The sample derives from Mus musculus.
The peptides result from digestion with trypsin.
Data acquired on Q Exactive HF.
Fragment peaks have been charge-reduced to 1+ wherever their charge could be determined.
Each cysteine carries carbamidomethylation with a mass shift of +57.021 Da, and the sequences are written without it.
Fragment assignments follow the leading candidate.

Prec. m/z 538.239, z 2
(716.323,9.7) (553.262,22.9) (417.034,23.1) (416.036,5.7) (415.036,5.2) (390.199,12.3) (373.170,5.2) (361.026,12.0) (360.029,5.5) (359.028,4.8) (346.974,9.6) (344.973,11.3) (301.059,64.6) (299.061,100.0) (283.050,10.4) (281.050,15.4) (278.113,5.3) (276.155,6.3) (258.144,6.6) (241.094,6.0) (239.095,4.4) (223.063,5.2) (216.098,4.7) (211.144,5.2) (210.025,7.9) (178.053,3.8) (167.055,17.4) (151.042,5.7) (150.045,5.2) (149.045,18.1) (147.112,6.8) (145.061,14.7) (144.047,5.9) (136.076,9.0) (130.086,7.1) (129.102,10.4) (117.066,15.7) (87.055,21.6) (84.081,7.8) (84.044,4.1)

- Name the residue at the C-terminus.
  Lysine, K.

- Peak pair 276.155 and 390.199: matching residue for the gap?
  The two peaks differ by 114.044; this matches asparagine (N), residue mass 114.043.

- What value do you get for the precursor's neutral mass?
  Result 1074.463 Da; calc: (m/z − 1.00728) × 2.

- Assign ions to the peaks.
  147.112 (y1 +K), 276.155 (y2 +E), 390.199 (y3 +N), 553.262 (y4 +Y), 716.323 (y5 +Y), 145.061 (b2 +SG), 129.102 (y1-H2O), 130.086 (y1-NH3), 258.144 (y2-H2O), 373.170 (y3-NH3), 241.094 (b3-H2O), 117.066 (a2), 84.044 (imm(E-H2O)), 84.081 (imm(K-NH3)), 87.055 (imm(N)), 136.076 (imm(Y))

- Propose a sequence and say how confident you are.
  SGNTYYNEK
Confidence: high

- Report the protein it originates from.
  Immmunoglobulin heavy chain variable region (U5JE79), residues 43 to 51; the same sequence is also encoded elsewhere (other genes: 10).

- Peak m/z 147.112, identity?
  m/z 147.112 represents y1, namely the last residue (K), charge 1+.

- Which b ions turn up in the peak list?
  b2.